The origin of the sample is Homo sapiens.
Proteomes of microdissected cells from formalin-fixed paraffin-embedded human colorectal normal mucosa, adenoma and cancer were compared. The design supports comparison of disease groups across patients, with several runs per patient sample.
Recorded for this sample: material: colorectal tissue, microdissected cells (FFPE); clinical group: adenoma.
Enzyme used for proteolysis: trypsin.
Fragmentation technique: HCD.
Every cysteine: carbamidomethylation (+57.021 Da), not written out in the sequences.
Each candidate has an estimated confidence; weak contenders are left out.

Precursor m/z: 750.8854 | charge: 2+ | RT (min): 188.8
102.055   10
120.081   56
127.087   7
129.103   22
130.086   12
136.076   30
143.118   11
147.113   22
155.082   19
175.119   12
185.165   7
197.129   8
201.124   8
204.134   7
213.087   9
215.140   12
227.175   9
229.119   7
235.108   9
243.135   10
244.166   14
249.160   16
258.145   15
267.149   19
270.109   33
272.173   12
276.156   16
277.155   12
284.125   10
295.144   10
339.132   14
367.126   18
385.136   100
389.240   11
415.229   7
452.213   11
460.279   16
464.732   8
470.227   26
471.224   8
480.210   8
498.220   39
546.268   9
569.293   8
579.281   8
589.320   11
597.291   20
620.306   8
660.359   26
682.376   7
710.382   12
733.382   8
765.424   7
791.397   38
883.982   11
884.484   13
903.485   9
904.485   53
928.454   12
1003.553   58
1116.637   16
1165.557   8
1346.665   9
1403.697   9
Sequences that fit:
1. PGDDIVLMAEALEK 0.90
Modified residues: none
Elemental formula: C65H109N15O23S
Intensity explained: 61%
Ions assigned: 147.113 is y1+; 276.156 is y2+; 389.240 is y3+; 460.279 is y4+; 589.320 is y5+; 660.359 is y6+; 791.397 is y7+; 904.485 is y8+; 1003.553 is y9+; 1116.637 is y10+; 155.082 is b2+; 270.109 is b3+; 385.136 is b4+; 498.220 is b5+; 597.291 is b6+; 129.103 is y1-H2O+; 130.086 is y1-NH3+; 258.145 is y2-H2O+; 367.126 is b4-H2O+; 480.210 is b5-H2O+; 579.281 is b6-H2O+; 127.087 is a2+; 470.227 is a5+; 569.293 is a6+; 201.124 is DI-CO internal; 215.140 is LE-CO internal; 229.119 is DI internal; 243.135 is LE internal; 102.055 is Imm-E